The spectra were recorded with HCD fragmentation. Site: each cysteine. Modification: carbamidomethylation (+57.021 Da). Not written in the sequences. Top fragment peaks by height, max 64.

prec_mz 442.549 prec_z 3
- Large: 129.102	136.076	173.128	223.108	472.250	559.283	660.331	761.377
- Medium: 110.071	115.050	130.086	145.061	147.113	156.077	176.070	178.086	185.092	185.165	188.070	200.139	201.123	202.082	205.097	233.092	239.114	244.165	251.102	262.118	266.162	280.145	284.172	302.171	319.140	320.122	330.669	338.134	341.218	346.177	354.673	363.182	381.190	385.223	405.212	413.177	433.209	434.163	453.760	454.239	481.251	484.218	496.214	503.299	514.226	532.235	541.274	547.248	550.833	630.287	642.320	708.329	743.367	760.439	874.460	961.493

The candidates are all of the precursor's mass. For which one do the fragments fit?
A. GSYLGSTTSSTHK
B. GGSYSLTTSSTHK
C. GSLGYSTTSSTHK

Option: B; peptide: GGSYSLTTSSTHK. b and y ions that find a matching peak: 11 for A, 15 for B and 11 for C.

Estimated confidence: 0.99
Fragment assignments: 223.11 is int SY-CO; 660.33 is y6; 559.28 is y5; 136.08 is Imm-Y; 173.13 is int SL-CO; 761.38 is y7; 472.25 is y4; 129.10 is y1-H2O; 251.10 is int SY; 284.17 is y2; 110.07 is Imm-H; 266.16 is y2-H2O; 115.05 is b2; 201.12 is int SL; 541.27 is y5-H2O; 147.11 is y1; 320.12 is int SYS-H2O; 961.49 is y9; 130.09 is y1-NH3; 743.37 is y7-H2O; 385.22 is y3; 454.24 is y4-H2O; 239.11 is int TH; 413.18 is int SSTH; 202.08 is b3; 874.46 is y8; 381.19 is y7²⁺; 547.25 is b6-H2O; 233.09 is int SY-H2O; 642.32 is y6-H2O; 280.15 is y5²⁺; 481.25 is y9²⁺; 434.16 is b5-H2O; 338.13 is int SYS; 330.67 is y6²⁺; 145.06 is int GS; 302.17 is int SLT